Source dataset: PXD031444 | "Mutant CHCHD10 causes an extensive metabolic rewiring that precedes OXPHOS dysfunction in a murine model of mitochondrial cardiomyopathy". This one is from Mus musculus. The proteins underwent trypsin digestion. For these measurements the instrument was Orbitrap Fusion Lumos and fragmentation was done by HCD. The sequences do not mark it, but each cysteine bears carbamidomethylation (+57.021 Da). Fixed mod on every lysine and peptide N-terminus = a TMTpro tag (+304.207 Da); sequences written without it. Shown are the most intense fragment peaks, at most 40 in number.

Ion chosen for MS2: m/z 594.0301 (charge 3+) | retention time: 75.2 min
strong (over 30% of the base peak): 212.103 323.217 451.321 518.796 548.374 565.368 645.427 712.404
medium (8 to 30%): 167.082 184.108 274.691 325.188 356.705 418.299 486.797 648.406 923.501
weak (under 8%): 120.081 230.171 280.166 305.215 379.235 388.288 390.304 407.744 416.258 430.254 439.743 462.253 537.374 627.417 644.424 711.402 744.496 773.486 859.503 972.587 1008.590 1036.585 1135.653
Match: LFM[Oxidation]PNLVPPK
Estimated confidence: 0.99
Mods: oxidation on M3; Formula: C72[13C]14H140N14[15N]4O19S; Theoretical neutral mass: 1779.0614 Da; Share of listed intensity explained: 81%; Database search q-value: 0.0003; Protein's organism: Mus musculus; Residues the ladder does not order: P4-N5
Annotated peaks: 451.321 is y1, 548.374 is y2, 274.691 is y2++, 645.427 is y3, 323.217 is y3++, 744.496 is y4, 418.299 is b1, 565.368 is b2, 712.404 is b3, 923.501 is b5, 1036.585 is b6, 1135.653 is b7, 627.417 is y3-H2O, 648.406 is b3-CH4SO, 859.503 is b5-CH4SO, 972.587 is b6-CH4SO, 390.304 is a1, 537.374 is a2, 1008.590 is a6, 184.108 is PN-CO internal, 212.103 is PN internal, 325.188 is PNL internal, 120.081 is immonium F, 305.215 is cleaved tag